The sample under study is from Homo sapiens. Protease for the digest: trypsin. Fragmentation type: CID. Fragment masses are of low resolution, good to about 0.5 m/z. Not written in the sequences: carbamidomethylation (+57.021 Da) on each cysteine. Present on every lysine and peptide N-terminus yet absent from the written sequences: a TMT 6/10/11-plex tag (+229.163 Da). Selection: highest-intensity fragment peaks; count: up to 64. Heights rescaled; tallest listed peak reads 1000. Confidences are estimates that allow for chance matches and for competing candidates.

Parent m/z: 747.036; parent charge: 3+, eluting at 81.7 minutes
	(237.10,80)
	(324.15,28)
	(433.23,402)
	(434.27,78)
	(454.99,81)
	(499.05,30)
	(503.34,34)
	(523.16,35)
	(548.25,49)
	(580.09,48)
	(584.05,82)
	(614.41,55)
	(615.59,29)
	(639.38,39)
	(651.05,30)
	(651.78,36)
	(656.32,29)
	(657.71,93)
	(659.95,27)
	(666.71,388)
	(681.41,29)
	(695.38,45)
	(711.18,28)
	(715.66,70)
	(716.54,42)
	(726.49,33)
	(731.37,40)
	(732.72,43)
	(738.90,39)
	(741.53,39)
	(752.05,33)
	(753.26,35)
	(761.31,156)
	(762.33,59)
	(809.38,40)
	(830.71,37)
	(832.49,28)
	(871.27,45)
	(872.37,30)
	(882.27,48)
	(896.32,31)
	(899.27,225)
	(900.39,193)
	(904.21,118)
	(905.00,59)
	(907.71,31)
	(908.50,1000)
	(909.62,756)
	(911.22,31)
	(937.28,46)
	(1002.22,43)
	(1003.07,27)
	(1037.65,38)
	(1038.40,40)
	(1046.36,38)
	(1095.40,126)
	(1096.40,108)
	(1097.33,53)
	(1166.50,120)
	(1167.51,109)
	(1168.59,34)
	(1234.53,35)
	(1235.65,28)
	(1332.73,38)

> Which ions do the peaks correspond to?
237.10	y2
433.23	y4
434.27	y4 13C
454.99	b6^2
614.41	b4
615.59	b4 13C
695.38	y6
761.31	b5
762.33	b5 13C
809.38	y7
904.21	b14^2
908.50	b6
1037.65	b17^2
1234.53	y11
1235.65	y11 13C

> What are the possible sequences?
#1 AVDVFFPPEAQNDFPVAM[+15.9949] [0.99]

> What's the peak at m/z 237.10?
Ion y2 is the peak at m/z 237.10: the last 2 residues (AM), charge 1+.